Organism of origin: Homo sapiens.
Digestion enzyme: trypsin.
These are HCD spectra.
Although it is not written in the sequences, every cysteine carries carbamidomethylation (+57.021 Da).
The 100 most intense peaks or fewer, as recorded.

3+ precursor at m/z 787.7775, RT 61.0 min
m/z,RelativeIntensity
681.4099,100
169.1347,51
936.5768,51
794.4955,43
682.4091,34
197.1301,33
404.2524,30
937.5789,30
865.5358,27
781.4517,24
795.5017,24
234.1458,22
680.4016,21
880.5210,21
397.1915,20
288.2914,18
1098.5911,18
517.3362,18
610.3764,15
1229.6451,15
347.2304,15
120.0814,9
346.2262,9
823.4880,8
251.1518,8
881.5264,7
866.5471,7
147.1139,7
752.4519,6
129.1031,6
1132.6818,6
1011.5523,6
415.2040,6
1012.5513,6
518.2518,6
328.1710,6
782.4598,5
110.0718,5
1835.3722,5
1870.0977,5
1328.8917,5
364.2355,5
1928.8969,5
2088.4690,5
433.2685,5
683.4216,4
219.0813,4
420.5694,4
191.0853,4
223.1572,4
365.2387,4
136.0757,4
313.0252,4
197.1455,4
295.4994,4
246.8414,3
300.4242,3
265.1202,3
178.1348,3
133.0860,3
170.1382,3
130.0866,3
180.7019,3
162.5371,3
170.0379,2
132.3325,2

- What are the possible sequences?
  HLLVFALAAPVMSMVTYLGLSK
How sure: 99%

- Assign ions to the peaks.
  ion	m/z
Imm-H	110.0718
Imm-F	120.0814
y1-H2O+	129.1031
y1-NH3+	130.0866
Imm-Y	136.0757
y1+	147.1139
int PV-CO	169.1347
int PV-CO iso1	170.1382
int MS-CO	191.0853
int PV	197.1301
int MS	219.0813
a2+	223.1572
y2+	234.1458
b2+	251.1518
int TY	265.1202
int PVM	328.1710
b3-H2O+	346.2262
y3+	347.2304
b3+	364.2355
y4+	404.2524
int PVMS	415.2040
b8++	433.2685
y5+	517.3362
b5+	610.3764
y6+	680.4016
b6+	681.4099
b6+ iso1	682.4091
y7+	781.4517
y7+ iso1	782.4598
b7+	794.4955
b7+ iso1	795.5017
b8+	865.5358
b8+ iso1	866.5471
y8+	880.5210
y8+ iso1	881.5264
b9+	936.5768
b9+ iso1	937.5789
y9+	1011.5523
y9+ iso1	1012.5513
y10+	1098.5911
b11+	1132.6818
y11+	1229.6451

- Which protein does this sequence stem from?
  Zinc transporter ZIP9 (SLC39A9, Q9NUM3), residues 210 to 231.